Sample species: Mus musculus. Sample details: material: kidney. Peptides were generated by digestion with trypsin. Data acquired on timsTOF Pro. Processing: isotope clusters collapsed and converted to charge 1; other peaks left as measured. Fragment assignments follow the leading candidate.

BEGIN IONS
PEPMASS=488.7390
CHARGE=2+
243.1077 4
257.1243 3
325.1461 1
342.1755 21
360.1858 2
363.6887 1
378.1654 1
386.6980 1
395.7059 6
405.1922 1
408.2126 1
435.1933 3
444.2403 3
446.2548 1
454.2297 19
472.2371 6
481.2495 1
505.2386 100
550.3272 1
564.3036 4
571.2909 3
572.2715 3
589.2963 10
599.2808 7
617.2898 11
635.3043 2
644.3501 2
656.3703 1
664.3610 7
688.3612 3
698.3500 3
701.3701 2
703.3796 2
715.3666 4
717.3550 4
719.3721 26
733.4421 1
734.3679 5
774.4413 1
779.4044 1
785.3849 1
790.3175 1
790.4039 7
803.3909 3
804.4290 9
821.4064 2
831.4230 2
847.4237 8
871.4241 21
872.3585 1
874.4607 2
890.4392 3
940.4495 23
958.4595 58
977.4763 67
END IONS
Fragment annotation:
  243.1077 y2+
  342.1755 y3+
  505.2386 y4+
  719.3721 y5+
  360.1858 y5++
  790.4039 y6+
  395.7059 y6++
  847.4237 y7+
  472.2371 b4+
  635.3043 b5+
  734.3679 b6+
  821.4064 b7+
  386.6980 y6-H2O++
  454.2297 b4-H2O+
  617.2898 b5-H2O+
  803.3909 b7-H2O+
  444.2403 a4+
  564.3036 internal K(+86.04)YVS
Sequences that fit: {"EGAK(+86.04)YVSH": 0.90}
Modified residues: hydroxyisobutyrylation on K4
Chemical formula: C43H65N11O15
Share of listed intensity explained: 47%
Cleavages seen: 7 of 7
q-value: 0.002
From protein: Argininosuccinate synthase (Ass1, P16460)
Location: 109-116
Protein's organism: Mus musculus
Neutral mass: 975.463 Da
Stretches of unproven order: none